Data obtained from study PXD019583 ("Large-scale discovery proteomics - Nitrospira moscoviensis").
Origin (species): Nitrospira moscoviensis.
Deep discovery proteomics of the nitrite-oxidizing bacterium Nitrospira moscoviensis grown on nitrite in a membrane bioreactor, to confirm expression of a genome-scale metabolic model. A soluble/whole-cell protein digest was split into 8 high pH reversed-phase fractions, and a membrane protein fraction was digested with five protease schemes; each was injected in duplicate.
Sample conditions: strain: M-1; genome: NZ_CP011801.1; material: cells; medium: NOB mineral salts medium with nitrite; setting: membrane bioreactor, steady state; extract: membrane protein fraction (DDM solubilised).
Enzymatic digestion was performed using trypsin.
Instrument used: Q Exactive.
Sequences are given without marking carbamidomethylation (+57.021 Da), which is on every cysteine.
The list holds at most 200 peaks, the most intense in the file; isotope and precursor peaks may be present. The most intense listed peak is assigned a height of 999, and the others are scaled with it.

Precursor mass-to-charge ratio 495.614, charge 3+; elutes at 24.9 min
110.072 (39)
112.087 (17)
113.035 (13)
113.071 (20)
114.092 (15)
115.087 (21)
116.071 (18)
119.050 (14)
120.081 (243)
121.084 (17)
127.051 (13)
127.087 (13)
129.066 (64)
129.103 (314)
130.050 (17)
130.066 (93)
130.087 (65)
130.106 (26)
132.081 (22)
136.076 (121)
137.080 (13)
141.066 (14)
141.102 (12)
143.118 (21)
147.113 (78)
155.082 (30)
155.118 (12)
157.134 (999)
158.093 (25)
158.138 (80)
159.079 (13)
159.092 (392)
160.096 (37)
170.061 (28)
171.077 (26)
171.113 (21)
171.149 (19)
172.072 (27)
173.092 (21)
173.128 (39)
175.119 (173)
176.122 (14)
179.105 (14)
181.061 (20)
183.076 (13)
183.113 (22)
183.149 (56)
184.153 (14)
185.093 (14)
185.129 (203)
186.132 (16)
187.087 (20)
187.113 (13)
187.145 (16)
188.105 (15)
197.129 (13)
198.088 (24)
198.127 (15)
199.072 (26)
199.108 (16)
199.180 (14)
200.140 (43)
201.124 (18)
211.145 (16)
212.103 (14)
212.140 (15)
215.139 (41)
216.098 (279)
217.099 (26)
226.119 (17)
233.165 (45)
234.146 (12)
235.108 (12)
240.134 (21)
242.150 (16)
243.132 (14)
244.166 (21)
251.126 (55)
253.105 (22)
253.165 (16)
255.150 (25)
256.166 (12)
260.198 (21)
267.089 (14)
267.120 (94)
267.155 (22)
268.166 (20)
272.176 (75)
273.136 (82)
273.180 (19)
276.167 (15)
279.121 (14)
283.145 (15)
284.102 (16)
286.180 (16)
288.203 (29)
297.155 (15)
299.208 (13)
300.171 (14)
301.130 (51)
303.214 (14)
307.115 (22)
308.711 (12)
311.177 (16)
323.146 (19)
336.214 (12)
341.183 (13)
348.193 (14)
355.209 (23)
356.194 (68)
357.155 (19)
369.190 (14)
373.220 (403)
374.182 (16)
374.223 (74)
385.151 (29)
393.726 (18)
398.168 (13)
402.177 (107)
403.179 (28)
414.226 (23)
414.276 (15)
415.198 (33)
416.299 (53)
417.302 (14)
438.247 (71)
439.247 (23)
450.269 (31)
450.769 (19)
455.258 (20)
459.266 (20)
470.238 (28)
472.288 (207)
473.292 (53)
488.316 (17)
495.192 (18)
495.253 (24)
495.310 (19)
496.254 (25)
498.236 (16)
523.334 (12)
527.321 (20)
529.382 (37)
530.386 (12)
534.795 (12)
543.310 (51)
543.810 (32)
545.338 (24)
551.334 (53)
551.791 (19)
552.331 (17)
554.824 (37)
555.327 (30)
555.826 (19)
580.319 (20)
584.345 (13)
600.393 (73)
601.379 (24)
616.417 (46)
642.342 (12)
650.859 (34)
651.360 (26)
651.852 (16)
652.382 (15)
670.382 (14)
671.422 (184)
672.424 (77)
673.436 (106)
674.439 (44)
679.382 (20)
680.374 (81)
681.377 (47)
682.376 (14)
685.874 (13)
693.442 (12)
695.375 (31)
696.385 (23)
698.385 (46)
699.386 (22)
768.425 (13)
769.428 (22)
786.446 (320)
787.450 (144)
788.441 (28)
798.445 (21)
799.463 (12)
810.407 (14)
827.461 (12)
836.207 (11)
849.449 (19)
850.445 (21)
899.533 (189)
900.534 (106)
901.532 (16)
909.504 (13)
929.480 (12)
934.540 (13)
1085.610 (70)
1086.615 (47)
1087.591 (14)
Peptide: AITNWLDAKVPTR
Confidence: 99%
PTMs: none
Explained intensity: 57%
Species: Nitrospira moscoviensis
Fragment annotation: 112.087 is imm(R-NH3); 157.134 is a2; 158.093 is y1-NH3; 158.138 is a2 M+1; 159.092 is imm(W); 160.096 is imm(W) M+1; 171.113 is internal-PT-CO; 175.119 is y1; 176.122 is y1 M+1; 185.129 is b2; 186.132 is b2 M+1; 187.113 is y3 2+; 187.145 is internal-IT-CO; 188.105 is internal-TN-CO; 197.129 is internal-VP; 198.088 is internal-TN-H2O; 199.108 is internal-PT; 200.140 is internal-AK; 215.139 is internal-IT; 216.098 is internal-TN; 217.099 is internal-TN M+1; 268.166 is b3-H2O; 272.176 is internal-WL-CO; 273.136 is internal-NW-CO; 273.180 is internal-WL-CO M+1; 276.167 is y2; 286.180 is b3; 299.208 is internal-AKV; 300.171 is internal-WL; 301.130 is internal-NW; 336.214 is y6 2+; 355.209 is y3-H2O; 356.194 is y3-NH3; 373.220 is y3; 374.223 is y3 M+1; 393.726 is y7 2+; 402.177 is internal-TNW; 403.179 is internal-TNW M+1; 415.198 is internal-WLD; 450.269 is y8 2+; 450.769 is y8 2+ M+1; 455.258 is y4-NH3; 472.288 is y4; 473.292 is y4 M+1; 534.795 is y9-NH3 2+; 543.310 is y9 2+; 543.810 is y9 2+ M+1; 642.342 is y11-NH3 2+; 650.859 is y11 2+; 651.360 is y11 2+ M+1; 671.422 is y6; 672.424 is y6 M+1; 698.385 is y12-H2O 2+; 769.428 is y7-NH3; 786.446 is y7; 787.450 is y7 M+1; 899.533 is y8; 900.534 is y8 M+1; 901.532 is y8 M+2; 1085.610 is y9; 1086.615 is y9 M+1